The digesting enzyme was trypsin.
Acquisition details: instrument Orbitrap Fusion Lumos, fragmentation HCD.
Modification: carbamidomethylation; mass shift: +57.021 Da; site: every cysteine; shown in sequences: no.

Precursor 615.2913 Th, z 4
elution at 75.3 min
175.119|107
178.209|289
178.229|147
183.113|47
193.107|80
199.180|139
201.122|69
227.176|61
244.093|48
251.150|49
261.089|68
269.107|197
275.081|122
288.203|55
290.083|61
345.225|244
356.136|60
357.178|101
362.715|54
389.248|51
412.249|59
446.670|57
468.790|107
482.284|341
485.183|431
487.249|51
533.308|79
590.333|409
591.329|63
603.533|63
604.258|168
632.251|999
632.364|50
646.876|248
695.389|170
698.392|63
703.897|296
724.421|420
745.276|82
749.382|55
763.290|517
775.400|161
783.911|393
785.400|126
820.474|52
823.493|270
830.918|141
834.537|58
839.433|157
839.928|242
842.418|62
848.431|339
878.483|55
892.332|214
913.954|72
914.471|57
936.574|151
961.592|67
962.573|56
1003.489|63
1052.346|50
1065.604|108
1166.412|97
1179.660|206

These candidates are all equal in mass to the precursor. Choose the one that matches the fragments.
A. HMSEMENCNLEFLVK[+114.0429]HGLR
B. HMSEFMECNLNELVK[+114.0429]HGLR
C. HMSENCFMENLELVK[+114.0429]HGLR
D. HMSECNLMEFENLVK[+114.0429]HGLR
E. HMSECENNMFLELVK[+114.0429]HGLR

B
Count of matched b and y ions: 14 for A, 26 for B, 17 for C, 15 for D and 15 for E.

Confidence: almost certain, 99%
Assigned peaks: y_1 175.119, internal-NE 244.093, internal-ME 261.089, b_2 269.107, internal-CN 275.081, y_2 288.203, internal-EC 290.083, y_3 345.225, b_3 356.136, internal-LNE 357.178, y_5++ 362.715, y_6++ 412.249, b_7++ 446.670, y_7++ 468.790, y_4 482.284, b_4 485.183, y_8++ 533.308, y_9++ 590.333, a_5 604.258, b_5 632.251, y_10++ 646.876, y_11-NH3++ 695.389, y_11++ 703.897, y_5 724.421, b_6-H2O 745.276, b_6 763.290, y_12-NH3++ 775.400, y_12++ 783.911, y_6 823.493, y_13-H2O++ 839.433, y_13-NH3++ 839.928, y_13++ 848.431, b_7 892.332, y_14++ 913.954, y_7 936.574, b_9 1166.412, y_9 1179.660